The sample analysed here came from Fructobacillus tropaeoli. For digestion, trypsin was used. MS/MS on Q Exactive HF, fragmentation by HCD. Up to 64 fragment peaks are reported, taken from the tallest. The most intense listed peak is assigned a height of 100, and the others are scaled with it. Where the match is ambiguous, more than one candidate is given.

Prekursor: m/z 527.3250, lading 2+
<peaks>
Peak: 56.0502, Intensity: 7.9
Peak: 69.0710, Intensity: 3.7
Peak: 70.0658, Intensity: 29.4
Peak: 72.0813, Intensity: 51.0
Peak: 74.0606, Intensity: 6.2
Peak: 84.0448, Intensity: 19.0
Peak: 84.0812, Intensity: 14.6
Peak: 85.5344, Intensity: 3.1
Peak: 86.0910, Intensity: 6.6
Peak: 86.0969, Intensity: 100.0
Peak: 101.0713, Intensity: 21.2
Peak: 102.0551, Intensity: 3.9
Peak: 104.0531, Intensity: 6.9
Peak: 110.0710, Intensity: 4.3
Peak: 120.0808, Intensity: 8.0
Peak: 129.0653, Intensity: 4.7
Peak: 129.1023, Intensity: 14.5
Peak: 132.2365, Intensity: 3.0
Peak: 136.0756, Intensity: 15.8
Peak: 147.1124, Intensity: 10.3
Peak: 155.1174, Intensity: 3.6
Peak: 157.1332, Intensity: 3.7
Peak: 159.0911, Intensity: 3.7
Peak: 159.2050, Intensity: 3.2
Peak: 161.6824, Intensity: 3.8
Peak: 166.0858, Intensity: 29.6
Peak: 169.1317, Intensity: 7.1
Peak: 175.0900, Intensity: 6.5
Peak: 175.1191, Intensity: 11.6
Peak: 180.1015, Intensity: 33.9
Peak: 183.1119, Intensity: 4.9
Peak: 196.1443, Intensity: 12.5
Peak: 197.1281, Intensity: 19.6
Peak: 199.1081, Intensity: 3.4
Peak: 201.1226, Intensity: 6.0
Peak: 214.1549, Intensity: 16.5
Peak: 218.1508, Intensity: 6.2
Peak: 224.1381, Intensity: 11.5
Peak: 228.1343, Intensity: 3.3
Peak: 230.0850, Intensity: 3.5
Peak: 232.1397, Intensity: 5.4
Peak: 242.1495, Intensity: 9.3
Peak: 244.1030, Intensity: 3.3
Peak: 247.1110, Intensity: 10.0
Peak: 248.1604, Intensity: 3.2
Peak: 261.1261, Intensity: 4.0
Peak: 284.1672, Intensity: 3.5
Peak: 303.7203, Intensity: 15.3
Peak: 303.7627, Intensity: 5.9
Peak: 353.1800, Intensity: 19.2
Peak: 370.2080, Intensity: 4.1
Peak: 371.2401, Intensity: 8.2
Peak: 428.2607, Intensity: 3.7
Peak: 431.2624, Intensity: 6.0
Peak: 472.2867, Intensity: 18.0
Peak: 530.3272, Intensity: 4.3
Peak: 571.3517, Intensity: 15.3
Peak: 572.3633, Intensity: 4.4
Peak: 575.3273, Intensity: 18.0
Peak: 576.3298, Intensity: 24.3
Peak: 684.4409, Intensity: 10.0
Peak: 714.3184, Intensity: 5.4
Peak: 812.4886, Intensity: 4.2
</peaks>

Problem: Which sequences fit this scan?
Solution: QLQLVTPVR - secure

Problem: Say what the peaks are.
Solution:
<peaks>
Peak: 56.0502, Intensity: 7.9 [?]
Peak: 69.0710, Intensity: 3.7 [?]
Peak: 70.0658, Intensity: 29.4 [imm(P)]
Peak: 72.0813, Intensity: 51.0 [imm(V)]
Peak: 74.0606, Intensity: 6.2 [imm(T)]
Peak: 84.0448, Intensity: 19.0 [imm(Q-NH3)]
Peak: 84.0812, Intensity: 14.6 [?]
Peak: 85.5344, Intensity: 3.1 [?]
Peak: 86.0910, Intensity: 6.6 [?]
Peak: 86.0969, Intensity: 100.0 [imm(L/I)]
Peak: 101.0713, Intensity: 21.2 [a1]
Peak: 102.0551, Intensity: 3.9 [?]
Peak: 104.0531, Intensity: 6.9 [?]
Peak: 110.0710, Intensity: 4.3 [?]
Peak: 120.0808, Intensity: 8.0 [?]
Peak: 129.0653, Intensity: 4.7 [?]
Peak: 129.1023, Intensity: 14.5 [?]
Peak: 132.2365, Intensity: 3.0 [?]
Peak: 136.0756, Intensity: 15.8 [?]
Peak: 147.1124, Intensity: 10.3 [?]
Peak: 155.1174, Intensity: 3.6 [?]
Peak: 157.1332, Intensity: 3.7 [?]
Peak: 159.0911, Intensity: 3.7 [?]
Peak: 159.2050, Intensity: 3.2 [?]
Peak: 161.6824, Intensity: 3.8 [?]
Peak: 166.0858, Intensity: 29.6 [?]
Peak: 169.1317, Intensity: 7.1 [internal PV-CO]
Peak: 175.0900, Intensity: 6.5 [?]
Peak: 175.1191, Intensity: 11.6 [y1]
Peak: 180.1015, Intensity: 33.9 [?]
Peak: 183.1119, Intensity: 4.9 [internal VT-H2O]
Peak: 196.1443, Intensity: 12.5 [?]
Peak: 197.1281, Intensity: 19.6 [internal PV]
Peak: 199.1081, Intensity: 3.4 [internal TP]
Peak: 201.1226, Intensity: 6.0 [internal VT]
Peak: 214.1549, Intensity: 16.5 [a2]
Peak: 218.1508, Intensity: 6.2 [?]
Peak: 224.1381, Intensity: 11.5 [b2-H2O]
Peak: 228.1343, Intensity: 3.3 [y4-NH3++]
Peak: 230.0850, Intensity: 3.5 [?]
Peak: 232.1397, Intensity: 5.4 [?]
Peak: 242.1495, Intensity: 9.3 [b2]
Peak: 244.1030, Intensity: 3.3 [?]
Peak: 247.1110, Intensity: 10.0 [?]
Peak: 248.1604, Intensity: 3.2 [?]
Peak: 261.1261, Intensity: 4.0 [?]
Peak: 284.1672, Intensity: 3.5 [?]
Peak: 303.7203, Intensity: 15.3 [?]
Peak: 303.7627, Intensity: 5.9 [?]
Peak: 353.1800, Intensity: 19.2 [b3-NH3]
Peak: 370.2080, Intensity: 4.1 [b3]
Peak: 371.2401, Intensity: 8.2 [y3]
Peak: 428.2607, Intensity: 3.7 [?]
Peak: 431.2624, Intensity: 6.0 [?]
Peak: 472.2867, Intensity: 18.0 [y4]
Peak: 530.3272, Intensity: 4.3 [?]
Peak: 571.3517, Intensity: 15.3 [y5]
Peak: 572.3633, Intensity: 4.4 [?]
Peak: 575.3273, Intensity: 18.0 [?]
Peak: 576.3298, Intensity: 24.3 [?]
Peak: 684.4409, Intensity: 10.0 [y6]
Peak: 714.3184, Intensity: 5.4 [?]
Peak: 812.4886, Intensity: 4.2 [y7]
</peaks>

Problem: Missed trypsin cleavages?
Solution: No, none.

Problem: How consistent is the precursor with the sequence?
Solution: The m/z should be 527.3244 in theory, so the error is +1.2 ppm.